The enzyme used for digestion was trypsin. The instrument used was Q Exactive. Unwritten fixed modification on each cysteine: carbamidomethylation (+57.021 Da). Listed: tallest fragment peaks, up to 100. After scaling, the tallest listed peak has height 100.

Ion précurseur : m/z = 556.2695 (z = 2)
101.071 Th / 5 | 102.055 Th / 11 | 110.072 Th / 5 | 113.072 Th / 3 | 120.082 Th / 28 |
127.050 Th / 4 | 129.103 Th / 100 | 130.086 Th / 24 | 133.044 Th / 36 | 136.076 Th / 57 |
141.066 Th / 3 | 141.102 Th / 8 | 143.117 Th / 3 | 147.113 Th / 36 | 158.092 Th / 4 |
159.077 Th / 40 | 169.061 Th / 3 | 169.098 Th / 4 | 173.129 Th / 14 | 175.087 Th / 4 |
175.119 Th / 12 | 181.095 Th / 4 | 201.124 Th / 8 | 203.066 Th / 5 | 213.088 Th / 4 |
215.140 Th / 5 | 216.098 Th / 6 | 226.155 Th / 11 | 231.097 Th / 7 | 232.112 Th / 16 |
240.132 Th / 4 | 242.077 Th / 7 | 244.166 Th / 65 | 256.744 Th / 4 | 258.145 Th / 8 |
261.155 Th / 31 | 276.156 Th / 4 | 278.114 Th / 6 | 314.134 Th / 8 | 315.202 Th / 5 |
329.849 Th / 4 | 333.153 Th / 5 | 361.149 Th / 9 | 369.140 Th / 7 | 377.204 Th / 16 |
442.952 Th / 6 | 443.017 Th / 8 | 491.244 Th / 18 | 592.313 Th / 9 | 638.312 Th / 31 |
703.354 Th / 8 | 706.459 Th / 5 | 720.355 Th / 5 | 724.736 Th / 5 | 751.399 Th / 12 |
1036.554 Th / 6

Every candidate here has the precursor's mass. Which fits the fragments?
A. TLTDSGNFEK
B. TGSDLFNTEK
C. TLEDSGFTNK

B
The matched b and y ions number 3 for A, 7 for B and 3 for C.

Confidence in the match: 99%
Peak identities: 129.103 [y1-H2O] | 159.077 [b2] | 147.113 [y1] | 638.312 [y5] | 120.082 [imm F] | 130.086 [y1-NH3] | 491.244 [y4] | 377.204 [y3] | 751.399 [y6] | 102.055 [imm E] | 258.145 [y2-H2O] | 276.156 [y2] | 141.066 [b2-H2O]